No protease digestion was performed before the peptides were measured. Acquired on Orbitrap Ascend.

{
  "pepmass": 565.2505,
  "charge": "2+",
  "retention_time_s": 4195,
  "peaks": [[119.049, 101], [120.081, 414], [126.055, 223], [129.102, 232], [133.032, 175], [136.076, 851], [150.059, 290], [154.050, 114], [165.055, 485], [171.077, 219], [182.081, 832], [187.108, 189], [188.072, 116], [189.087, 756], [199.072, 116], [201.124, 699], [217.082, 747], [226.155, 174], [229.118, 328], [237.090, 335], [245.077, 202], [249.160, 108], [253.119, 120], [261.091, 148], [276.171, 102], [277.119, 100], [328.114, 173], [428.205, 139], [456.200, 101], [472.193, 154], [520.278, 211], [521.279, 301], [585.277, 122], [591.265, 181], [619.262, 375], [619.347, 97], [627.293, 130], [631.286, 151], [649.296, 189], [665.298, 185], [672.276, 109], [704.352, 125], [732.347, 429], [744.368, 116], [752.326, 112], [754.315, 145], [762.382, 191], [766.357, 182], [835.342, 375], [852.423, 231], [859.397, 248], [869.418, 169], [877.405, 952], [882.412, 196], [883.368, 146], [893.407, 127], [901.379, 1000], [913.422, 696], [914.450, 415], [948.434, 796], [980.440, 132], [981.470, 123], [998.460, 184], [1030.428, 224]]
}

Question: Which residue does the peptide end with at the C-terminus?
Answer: Methionine, M.

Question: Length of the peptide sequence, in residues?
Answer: The peptide has 9 residues.

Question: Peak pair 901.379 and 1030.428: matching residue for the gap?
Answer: Observed 129.049, residue mass 129.043, matched to glutamate (E).

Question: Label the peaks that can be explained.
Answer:
y1	150.059
y2	237.090
y6	754.315
y7	901.379
y8	1030.428
b2	229.118
b7	893.407
b8	980.440
y7-H2O	883.368
a2	201.124
Imm-F	120.081

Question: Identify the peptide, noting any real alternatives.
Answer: VEFKMEESM
Estimated confidence: 0.95
Other contenders: none found
Probable co-eluting peptide: SEFGNHYLY/2 at m/z 565.25, with y1 182.081, b2 217.082, b6 672.276, y6 766.357, b7 835.342, y7 913.422